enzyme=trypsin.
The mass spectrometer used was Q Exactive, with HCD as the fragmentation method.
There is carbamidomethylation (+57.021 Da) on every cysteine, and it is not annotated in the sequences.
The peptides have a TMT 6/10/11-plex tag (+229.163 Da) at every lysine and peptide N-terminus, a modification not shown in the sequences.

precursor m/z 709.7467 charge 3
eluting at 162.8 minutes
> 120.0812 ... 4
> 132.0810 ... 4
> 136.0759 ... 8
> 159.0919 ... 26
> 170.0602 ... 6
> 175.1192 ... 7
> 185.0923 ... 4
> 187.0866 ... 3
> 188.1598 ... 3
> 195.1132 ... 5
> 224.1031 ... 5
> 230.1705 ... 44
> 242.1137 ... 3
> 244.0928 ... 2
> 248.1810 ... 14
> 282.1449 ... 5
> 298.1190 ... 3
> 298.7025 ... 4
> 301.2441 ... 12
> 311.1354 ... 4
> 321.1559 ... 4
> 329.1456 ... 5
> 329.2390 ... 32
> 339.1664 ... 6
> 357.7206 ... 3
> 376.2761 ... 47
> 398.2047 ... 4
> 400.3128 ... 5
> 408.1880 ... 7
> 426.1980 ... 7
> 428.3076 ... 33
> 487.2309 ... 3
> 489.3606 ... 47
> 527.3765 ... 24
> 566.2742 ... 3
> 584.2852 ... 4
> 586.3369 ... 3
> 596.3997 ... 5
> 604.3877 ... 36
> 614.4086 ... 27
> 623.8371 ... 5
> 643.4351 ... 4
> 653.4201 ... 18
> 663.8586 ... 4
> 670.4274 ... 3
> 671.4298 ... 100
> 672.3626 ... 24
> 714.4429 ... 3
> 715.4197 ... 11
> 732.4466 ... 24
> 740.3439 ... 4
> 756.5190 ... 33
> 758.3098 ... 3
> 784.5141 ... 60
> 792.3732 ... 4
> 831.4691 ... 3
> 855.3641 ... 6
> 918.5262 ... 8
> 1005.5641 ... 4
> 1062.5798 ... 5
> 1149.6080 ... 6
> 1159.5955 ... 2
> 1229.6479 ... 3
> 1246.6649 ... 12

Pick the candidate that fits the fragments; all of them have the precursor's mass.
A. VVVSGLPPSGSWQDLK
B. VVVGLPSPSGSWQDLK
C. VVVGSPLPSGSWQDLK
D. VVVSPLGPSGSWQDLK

A, which is VVVSGLPPSGSWQDLK. For the b and y ions, the match counts are 17 for A, 13 for B, 14 for C and 14 for D.

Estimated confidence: 0.99
Labelled peaks:
376.28 → y1
489.36 → y2
604.39 → y3
732.45 → y4
918.53 → y5
1005.56 → y6
1062.58 → y7
1149.61 → y8
1246.66 → y9
623.84 → y9^2
672.36 → y10^2
329.24 → b1
428.31 → b2
527.38 → b3
614.41 → b4
671.43 → b5
784.51 → b6
714.44 → y4-18
715.42 → y4-17
357.72 → y4-18^2
1229.65 → y9-17
596.40 → b4-18
653.42 → b5-18
301.24 → a1
400.31 → a2
643.44 → a5
756.52 → a6
185.09 → int(PS)
195.11 → int(PP)
224.10 → int(PSG-18)
242.11 → int(PSG)
244.09 → int(QD)
282.14 → int(PPS)
329.15 → int(PSGS)
339.17 → int(PPSG)
426.20 → int(PPSGS)
159.09 → W immonium
230.17 → tag ion